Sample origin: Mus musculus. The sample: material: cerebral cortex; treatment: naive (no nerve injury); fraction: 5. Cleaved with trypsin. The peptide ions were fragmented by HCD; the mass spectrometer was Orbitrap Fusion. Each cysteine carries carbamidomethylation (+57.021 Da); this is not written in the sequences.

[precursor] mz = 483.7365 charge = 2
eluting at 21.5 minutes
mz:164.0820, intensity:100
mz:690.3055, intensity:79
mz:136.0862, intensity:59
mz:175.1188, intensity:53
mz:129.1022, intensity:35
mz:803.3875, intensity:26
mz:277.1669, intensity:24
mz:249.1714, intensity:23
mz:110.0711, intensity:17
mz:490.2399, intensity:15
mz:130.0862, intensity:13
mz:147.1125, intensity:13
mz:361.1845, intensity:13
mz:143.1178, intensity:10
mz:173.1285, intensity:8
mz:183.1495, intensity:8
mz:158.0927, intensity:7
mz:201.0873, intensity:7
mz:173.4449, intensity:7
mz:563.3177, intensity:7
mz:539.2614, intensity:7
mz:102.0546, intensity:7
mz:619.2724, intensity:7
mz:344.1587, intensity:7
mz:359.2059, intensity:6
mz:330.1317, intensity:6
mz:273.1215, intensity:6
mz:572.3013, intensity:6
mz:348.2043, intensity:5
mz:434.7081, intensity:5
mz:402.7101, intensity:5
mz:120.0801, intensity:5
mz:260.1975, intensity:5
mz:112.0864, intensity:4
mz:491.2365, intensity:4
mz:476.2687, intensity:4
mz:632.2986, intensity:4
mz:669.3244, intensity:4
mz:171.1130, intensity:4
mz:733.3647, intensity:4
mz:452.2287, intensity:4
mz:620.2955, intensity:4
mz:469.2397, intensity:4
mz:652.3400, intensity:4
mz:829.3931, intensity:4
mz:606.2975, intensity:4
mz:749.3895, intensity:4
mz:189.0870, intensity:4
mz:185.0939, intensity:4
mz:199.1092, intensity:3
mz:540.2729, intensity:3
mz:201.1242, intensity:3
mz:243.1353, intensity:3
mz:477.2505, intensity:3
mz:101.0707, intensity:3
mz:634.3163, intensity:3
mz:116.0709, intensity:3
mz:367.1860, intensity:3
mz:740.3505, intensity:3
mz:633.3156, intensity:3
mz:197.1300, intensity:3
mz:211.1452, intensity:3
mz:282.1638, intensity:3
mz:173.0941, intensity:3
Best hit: [+26.0157]-HIAEEADR
Certainty: 85%
Competing matches: something unlisted, probability 15%
PTMs: an acetaldehyde adduct on the N-terminus | Matched intensity: 64% | Bonds covered: 6 of 7 | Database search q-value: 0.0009
Annotated peaks:
- y(1), 175.1188
- y(3), 361.1845
- y(5), 619.2724
- y(6), 690.3055
- y(7), 803.3875
- b(1), 164.0820
- b(2), 277.1669
- b(3), 348.2043
- b(4), 477.2505
- b(5), 606.2975
- y(1)-NH3, 158.0927
- y(2)-NH3, 273.1215
- y(3)-NH3, 344.1587
- a(1), 136.0862
- a(2), 249.1714
- internal-AE-CO, 173.0941
- internal-AE, 201.0873
- internal-AEE, 330.1317
- Imm-E, 102.0546
- Imm-H, 110.0711
- Imm-R-NH3, 112.0864